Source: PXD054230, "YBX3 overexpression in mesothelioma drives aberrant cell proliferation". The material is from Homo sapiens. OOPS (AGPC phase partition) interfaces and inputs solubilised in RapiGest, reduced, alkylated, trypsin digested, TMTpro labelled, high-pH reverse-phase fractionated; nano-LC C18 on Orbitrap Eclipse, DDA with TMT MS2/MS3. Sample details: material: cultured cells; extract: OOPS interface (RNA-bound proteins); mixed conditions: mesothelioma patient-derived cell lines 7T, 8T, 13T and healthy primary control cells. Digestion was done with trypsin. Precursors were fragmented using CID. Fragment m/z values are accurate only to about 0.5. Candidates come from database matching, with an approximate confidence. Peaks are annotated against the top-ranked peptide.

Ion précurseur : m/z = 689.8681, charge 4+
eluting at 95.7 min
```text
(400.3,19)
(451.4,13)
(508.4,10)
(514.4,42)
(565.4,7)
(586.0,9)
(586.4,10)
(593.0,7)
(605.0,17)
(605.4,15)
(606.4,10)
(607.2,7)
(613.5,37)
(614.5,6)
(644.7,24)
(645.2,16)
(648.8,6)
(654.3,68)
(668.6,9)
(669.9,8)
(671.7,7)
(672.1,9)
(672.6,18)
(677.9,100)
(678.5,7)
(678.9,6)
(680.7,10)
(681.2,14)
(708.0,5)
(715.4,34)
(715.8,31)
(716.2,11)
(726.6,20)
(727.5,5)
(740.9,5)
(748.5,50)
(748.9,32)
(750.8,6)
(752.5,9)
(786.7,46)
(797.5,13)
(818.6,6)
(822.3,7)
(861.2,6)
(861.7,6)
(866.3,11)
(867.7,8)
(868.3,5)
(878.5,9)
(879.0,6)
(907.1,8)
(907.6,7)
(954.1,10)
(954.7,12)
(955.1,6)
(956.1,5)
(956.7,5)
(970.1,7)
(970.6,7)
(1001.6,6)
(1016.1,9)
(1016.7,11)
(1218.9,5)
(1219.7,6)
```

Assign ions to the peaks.
y3 +PQR = 400.3, y4 +N = 514.4, y5 +V = 613.5, y6 +L = 726.6, y7 +A = 797.5, y10++ +QGF = 565.4, b3 +[TMTpro]-HLI = 668.6, b11++ = 740.9, b13++ +FQ = 878.5, b13+++ = 586.4, b14++ +G = 907.1, b14+++ = 605.4, b15+++ +F = 654.3, b16++ +A = 1016.1, b16+++ = 677.9, b17+++ +L = 715.4, b18+++ +V = 748.5, b19+++ +N = 786.7, y5 13C = 614.5, y6 13C = 727.5

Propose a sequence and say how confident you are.
[TMTpro]-HLISTHFAPGDFQGFALVNPQR
Conf.: 0.99